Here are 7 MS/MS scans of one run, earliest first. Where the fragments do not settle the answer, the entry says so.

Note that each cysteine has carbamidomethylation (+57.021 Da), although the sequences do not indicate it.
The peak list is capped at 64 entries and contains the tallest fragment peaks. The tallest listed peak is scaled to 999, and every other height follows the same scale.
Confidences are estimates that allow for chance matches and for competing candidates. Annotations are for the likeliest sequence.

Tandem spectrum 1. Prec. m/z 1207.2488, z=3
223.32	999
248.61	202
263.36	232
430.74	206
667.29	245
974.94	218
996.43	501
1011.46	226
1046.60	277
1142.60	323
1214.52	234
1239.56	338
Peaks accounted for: 667.29 (y7+) | 996.43 (y11+) | 1214.52 (y13+) | 1142.60 (b11+)
Assignment: KSLAPESVQTTPPAPSAQQTWAQAFGGSQGSSSSSR with an M+1 precursor
Reliability: toss-up, 60%
Neutral mass: 3618.725 Da (M+1 peak)

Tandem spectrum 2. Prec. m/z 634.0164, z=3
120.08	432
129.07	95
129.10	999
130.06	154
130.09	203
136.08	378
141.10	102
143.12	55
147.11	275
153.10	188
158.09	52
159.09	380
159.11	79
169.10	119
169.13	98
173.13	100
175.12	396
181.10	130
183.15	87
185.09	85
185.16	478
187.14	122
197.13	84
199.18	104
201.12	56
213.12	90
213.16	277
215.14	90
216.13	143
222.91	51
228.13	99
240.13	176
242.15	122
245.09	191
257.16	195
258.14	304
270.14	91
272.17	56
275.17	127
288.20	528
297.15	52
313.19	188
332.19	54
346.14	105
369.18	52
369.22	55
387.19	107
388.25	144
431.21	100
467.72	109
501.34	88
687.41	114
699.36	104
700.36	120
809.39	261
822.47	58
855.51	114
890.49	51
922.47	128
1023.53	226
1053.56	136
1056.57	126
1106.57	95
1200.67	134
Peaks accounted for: 147.11 (y1+) | 275.17 (y2+) | 388.25 (y3+) | 501.34 (y4+) | 687.41 (y5+) | 1200.67 (y10+) | 258.14 (b2+) | 387.19 (b3+) | 699.36 (b6+) | 129.10 (y1-H2O+) | 130.09 (y1-NH3+) | 257.16 (y2-H2O+) | 240.13 (b2-H2O+) | 369.18 (b3-H2O+) | 185.09 (b3-H2O++) | 270.14 (internal-PAT) | 313.19 (internal-PSK) | 431.21 (internal-LMW) | 159.09 (Imm-W)
Assignment: KEEPSKPATLMWLIQK with an M+1 precursor
Reliability: near certain, 99%
Bond coverage: 8 of 15; Neutral mass: 1899.027 Da (M+1 peak)

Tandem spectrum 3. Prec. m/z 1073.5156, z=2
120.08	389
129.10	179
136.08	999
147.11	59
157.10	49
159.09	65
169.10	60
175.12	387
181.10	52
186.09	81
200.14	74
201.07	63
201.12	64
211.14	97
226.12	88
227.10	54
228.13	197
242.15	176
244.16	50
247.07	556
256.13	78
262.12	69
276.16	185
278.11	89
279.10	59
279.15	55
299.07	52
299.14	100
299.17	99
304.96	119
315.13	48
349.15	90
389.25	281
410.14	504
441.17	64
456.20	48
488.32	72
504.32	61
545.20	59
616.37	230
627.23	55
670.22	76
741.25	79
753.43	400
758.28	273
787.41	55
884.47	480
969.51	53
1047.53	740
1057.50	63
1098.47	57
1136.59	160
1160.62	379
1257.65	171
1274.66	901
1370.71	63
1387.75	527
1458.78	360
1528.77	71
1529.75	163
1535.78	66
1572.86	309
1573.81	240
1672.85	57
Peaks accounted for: 175.12 (y1+) | 276.16 (y2+) | 389.25 (y3+) | 488.32 (y4+) | 616.37 (y5+) | 753.43 (y6+) | 884.47 (y7+) | 1047.53 (y8+) | 1160.62 (y9+) | 1274.66 (y10+) | 1387.75 (y11+) | 1458.78 (y12+) | 247.07 (b2+) | 410.14 (b3+) | 758.28 (b6+) | 1257.65 (y10-NH3+) | 1370.71 (y11-NH3+) | 670.22 (b5-NH3+) | 741.25 (b6-NH3+) | 186.09 (internal-NA) | 200.14 (internal-LN-CO) | 228.13 (internal-LN) | 278.11 (internal-YN) | 279.10 (internal-DY) | 299.17 (internal-NAL) | 349.15 (internal-YNA) | 441.17 (internal-YYN) | 136.08 (Imm-Y)
Assignment: MDYYNALNLYMHQVLTR with an M+1 precursor
Reliability: near certain, 99%
Bond coverage: 14 of 16; Neutral mass: 2145.017 Da (M+1 peak)

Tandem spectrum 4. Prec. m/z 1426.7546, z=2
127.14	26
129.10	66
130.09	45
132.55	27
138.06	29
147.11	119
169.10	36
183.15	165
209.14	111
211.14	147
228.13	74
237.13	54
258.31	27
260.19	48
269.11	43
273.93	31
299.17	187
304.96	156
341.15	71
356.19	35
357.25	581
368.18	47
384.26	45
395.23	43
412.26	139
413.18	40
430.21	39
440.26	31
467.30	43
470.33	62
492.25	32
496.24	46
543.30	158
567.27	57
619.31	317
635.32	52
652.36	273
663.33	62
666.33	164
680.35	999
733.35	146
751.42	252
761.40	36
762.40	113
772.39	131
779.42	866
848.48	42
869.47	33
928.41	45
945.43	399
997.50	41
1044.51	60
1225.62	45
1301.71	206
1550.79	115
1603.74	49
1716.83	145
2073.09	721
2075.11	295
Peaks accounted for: 147.11 (y1+) | 260.19 (y2+) | 357.25 (y3+) | 470.33 (y4+) | 848.48 (y7+) | 1301.71 (y11+) | 2073.09 (y18+) | 299.17 (b3+) | 412.26 (b4+) | 543.30 (b5+) | 680.35 (b6+) | 779.42 (b7+) | 1550.79 (b14+) | 129.10 (y1-H2O+) | 130.09 (y1-NH3+) | 395.23 (b4-NH3+) | 663.33 (b6-NH3+) | 761.40 (b7-H2O+) | 762.40 (b7-NH3+) | 384.26 (a4+) | 652.36 (a6+) | 751.42 (a7+) | 183.15 (internal-LP-CO) | 209.14 (internal-HV-CO) | 211.14 (internal-LP) | 228.13 (internal-NL) | 237.13 (internal-HV) | 269.11 (internal-MH) | 341.15 (internal-EPN) | 430.21 (internal-ANLM) | 492.25 (internal-ISQY)
Assignment: IANLMHVPPSLFTEPNEISQYLPIK with an M+1 precursor
Reliability: very likely, 90%
Bond coverage: 11 of 24; Neutral mass: 2851.495 Da (M+1 peak)

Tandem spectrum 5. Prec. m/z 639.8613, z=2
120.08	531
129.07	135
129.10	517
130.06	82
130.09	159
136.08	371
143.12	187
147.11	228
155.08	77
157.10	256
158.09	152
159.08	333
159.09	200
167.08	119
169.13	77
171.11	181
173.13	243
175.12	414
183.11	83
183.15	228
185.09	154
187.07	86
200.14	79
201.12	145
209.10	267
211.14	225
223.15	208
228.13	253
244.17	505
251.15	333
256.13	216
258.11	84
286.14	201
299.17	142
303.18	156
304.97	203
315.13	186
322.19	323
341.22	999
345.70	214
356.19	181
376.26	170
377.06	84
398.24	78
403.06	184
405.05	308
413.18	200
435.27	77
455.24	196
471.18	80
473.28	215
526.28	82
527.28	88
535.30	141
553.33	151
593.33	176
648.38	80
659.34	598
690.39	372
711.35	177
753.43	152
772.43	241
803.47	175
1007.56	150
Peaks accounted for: 455.24 (y3+) | 526.28 (y4+) | 1007.56 (y9+) | 159.08 (b2+) | 527.28 (b6+) | 244.17 (a3+) | 159.09 (Imm-W)
Assignment: TGLPSALLAHIW
Reliability: likely, 65%
Neutral mass: 1277.708 Da

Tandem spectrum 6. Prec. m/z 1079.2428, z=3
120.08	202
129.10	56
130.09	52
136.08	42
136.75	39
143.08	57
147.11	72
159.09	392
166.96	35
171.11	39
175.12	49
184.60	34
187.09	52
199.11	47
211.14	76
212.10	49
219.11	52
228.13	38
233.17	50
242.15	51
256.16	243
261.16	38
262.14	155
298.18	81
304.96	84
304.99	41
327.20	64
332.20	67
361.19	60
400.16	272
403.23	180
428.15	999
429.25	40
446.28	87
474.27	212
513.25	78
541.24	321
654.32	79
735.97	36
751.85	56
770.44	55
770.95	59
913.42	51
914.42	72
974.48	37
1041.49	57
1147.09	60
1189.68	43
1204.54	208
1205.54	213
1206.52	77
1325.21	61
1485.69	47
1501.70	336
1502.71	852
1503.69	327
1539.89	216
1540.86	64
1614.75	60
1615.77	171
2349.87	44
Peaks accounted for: 147.11 (y1+) | 262.14 (y2+) | 1189.68 (y11+) | 1539.89 (y14+) | 770.44 (y14++) | 1147.09 (y20++) | 143.08 (b2+) | 256.16 (b3+) | 403.23 (b4+) | 474.27 (b5+) | 129.10 (y1-H2O+) | 130.09 (y1-NH3+) | 446.28 (a5+) | 332.20 (internal-ALF) | 120.08 (Imm-F) | 136.08 (Imm-Y) | 770.95 (y14++ iso1)
Assignment: AALFAIQNLFEENYAPPRPIFISGTIVDK with an M+1 precursor
Reliability: very likely, 90%
Bond coverage: 9 of 28; Neutral mass: 3234.707 Da (M+1 peak)

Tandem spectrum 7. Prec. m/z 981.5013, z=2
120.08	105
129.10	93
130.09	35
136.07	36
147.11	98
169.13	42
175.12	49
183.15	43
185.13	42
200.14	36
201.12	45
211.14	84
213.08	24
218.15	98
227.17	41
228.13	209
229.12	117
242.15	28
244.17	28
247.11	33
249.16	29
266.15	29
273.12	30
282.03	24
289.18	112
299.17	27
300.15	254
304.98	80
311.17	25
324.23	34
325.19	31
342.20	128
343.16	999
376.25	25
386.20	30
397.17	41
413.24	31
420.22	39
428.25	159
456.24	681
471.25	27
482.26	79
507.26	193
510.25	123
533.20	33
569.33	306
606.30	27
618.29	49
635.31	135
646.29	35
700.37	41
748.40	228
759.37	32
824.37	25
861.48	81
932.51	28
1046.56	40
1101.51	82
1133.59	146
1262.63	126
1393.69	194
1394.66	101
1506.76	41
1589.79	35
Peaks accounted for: 147.11 (y1+) | 218.15 (y2+) | 289.18 (y3+) | 420.22 (y4+) | 507.26 (y5+) | 635.31 (y6+) | 748.40 (y7+) | 861.48 (y8+) | 932.51 (y9+) | 1046.56 (y10+) | 1133.59 (y11+) | 1262.63 (y12+) | 1393.69 (y13+) | 1506.76 (y14+) | 228.13 (b2+) | 343.16 (b3+) | 456.24 (b4+) | 569.33 (b5+) | 700.37 (b6+) | 1101.51 (b10+) | 129.10 (y1-H2O+) | 130.09 (y1-NH3+) | 201.12 (y2-NH3+) | 618.29 (y6-NH3+) | 200.14 (a2+) | 428.25 (a4+) | 185.13 (internal-AI) | 227.17 (internal-LL) | 229.12 (internal-LD) | 242.15 (internal-IQ) | 273.12 (internal-SNA) | 299.17 (internal-NAI) | 342.20 (internal-LDL) | 386.20 (internal-SNAI)
Assignment: (+43.01)-ALDLLMESNAIIQSMAAK
Reliability: very likely, 90%
Mass error: -4.1 ppm; Bond coverage: 16 of 17; Neutral mass: 1960.988 Da

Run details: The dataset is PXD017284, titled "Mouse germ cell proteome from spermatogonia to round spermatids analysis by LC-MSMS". Origin (species): Mus musculus. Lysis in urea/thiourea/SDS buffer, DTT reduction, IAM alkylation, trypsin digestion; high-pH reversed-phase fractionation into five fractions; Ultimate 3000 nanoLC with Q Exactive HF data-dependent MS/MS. Sample conditions: material: male germ cells; fraction: fraction 5. Cleaved with trypsin. Fragmentation was carried out by HCD, with Q Exactive HF as the instrument.